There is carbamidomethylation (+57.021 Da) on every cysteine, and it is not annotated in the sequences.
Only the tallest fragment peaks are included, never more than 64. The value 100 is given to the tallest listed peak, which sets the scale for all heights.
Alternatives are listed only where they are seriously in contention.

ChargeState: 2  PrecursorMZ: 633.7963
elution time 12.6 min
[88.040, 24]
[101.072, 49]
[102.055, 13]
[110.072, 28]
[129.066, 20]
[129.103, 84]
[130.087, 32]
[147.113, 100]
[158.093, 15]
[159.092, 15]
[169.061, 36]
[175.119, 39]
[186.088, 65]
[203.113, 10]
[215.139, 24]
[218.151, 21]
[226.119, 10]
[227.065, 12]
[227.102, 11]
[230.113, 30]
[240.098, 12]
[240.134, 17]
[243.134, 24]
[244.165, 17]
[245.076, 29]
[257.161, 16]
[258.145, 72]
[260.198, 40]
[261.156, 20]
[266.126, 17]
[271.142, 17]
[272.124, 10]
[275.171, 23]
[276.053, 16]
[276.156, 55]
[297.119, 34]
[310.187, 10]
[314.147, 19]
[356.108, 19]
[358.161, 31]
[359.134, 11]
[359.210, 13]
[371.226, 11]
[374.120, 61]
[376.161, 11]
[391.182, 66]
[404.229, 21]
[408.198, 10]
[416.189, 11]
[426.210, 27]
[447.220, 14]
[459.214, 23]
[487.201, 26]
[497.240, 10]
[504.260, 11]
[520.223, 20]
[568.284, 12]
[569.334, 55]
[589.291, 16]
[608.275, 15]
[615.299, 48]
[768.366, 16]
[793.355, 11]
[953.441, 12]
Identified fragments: 101.072 is imm(Q); 102.055 is imm(E); 110.072 is imm(H); 158.093 is a2; 169.061 is b2-NH3; 186.088 is b2; 271.142 is y3-H2O; 272.124 is y3-NH3; 297.119 is b3-NH3; 314.147 is b3; 408.198 is y4-H2O; 426.210 is y4; 497.240 is y5; 568.284 is y6; 768.366 is y8; 953.441 is y10
Possible sequences:
1. GQQGQAEAAHQAA - near certain
Chemical formula: C50H79N19O20
Matched intensity: 22%
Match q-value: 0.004
Source protein: SXP/RAL-2 family protein Ani s 5-like cation-binding domain-containing protein (srlf-1, Q17698)
Location: 85-97
Neutral mass: 1265.578 Da
Termini: one end was not made by the enzyme
Order taken from the database: G1-Q2, G4-Q5, A6-E7, H10-A13

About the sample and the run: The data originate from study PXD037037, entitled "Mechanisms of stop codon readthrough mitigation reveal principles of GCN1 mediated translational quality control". The study covers Caenorhabditis elegans and Homo sapiens. The protease used was trypsin. Spectra were recorded on Q Exactive HF using HCD fragmentation.